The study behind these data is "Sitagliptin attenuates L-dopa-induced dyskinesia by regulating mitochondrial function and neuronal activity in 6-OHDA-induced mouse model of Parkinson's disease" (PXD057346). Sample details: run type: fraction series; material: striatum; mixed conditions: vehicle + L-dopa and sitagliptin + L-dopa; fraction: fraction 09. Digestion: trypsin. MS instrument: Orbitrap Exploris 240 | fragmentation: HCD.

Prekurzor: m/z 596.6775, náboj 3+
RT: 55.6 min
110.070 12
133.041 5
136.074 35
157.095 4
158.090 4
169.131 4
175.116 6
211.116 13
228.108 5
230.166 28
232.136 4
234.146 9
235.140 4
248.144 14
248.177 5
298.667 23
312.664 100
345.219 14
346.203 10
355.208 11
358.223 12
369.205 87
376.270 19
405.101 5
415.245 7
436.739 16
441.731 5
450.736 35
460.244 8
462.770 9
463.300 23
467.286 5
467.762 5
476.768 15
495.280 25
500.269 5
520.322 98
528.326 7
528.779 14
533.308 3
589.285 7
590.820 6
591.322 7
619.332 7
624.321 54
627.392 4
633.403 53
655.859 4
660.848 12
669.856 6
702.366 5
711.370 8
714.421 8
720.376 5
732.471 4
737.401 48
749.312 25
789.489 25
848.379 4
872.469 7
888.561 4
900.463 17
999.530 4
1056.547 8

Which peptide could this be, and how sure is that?
(+229.16)-QHELYVGVLGSK(+229.16) [0.99]

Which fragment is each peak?
312.664: b3++
520.322: y3+
369.205: b4++
624.321: b3+
633.403: y4+
737.401: b4+
450.736: b5++
136.074: Imm-Y
230.166: cleaved tag
495.280: b2+
789.489: y6+
463.300: y2+
376.270: y1+
900.463: b5+
248.144: b2++
528.779: b7++
358.223: b1+
110.070: Imm-H
1056.547: b7+
872.469: a5+
467.286: a2+
720.376: b4-NH3+
500.269: b6++
441.731: b5-H2O++
732.471: y5+
999.530: b6+
157.095: int(VG)
888.561: y7+

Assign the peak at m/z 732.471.
The ion y5+ accounts for m/z 732.471: the last 5 residues (VLGSK), charge 1+.

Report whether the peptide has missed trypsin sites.
Count: 0.

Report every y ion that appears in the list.
y1, y2, y3, y4, y5, y6 and y7.

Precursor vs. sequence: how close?
Referenced to the computed m/z of 596.6855, the error is -13.4 ppm.